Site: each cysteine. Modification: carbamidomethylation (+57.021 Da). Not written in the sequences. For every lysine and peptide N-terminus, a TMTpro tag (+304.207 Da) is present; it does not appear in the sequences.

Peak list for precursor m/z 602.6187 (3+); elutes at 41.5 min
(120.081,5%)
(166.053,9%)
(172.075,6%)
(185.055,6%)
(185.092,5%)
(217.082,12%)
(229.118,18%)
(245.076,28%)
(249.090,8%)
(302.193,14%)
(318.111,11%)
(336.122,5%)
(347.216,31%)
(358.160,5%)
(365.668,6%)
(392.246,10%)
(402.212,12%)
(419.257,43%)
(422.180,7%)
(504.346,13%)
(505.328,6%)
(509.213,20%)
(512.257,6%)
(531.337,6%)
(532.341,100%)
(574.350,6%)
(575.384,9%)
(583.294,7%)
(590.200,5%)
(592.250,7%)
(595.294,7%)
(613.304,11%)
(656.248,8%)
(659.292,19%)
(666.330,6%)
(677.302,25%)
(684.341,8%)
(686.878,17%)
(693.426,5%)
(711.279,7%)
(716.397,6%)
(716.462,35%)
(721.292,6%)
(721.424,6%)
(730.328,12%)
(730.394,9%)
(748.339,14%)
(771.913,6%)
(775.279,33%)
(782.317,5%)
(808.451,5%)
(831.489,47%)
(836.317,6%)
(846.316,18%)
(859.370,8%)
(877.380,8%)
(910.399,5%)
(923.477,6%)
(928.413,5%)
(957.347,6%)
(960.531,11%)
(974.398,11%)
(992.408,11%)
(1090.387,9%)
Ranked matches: {"NLALDEAGQRST[Phospho]M[Oxidation]": 0.85, "NLALDEAGQRS[Phospho]TM[Oxidation]": 0.15}
Localization is not certain.
Modifications: phosphorylation on T12 and oxidation on M13
Share of listed intensity explained: 62%
Backbone bonds with an ion: 10 of 12
Protein: Plasma membrane ascorbate-dependent reductase CYBRD1 (CYBRD1, Q53TN4)
Protein positions: 274-286
Taxon: Homo sapiens
Residues the ladder does not order: A3-L4, G8-Q9
Fragment annotation for the leading candidate: y1 166.053 | y4 590.200 | y6 775.279 | y7 846.316 | y9 1090.387 | b1 419.257 | b2 532.341 | b4 716.462 | b5 831.489 | b6 960.531 | b10^2 686.878 | b11^2 730.394 | y2-98 249.090 | y3-98 336.122 | y6-98 677.302 | y6-64 711.279 | y7-98 748.339 | y7-64 782.317 | y8-98 877.380 | y8-18 957.347 | y9-98 992.408 | b12-98^2 771.913 | a2 504.346 | a3 575.384 | int DE-28 217.082 | int LD 229.118 | int DE 245.076 | int LDE 358.160

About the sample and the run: Biological source: Homo sapiens. Recorded for this sample: run type: fraction series; extract: Fe-NTA phosphopeptide enrichment; fraction: 23. Digestion enzyme: trypsin. Instrument: Orbitrap Ascend, HCD.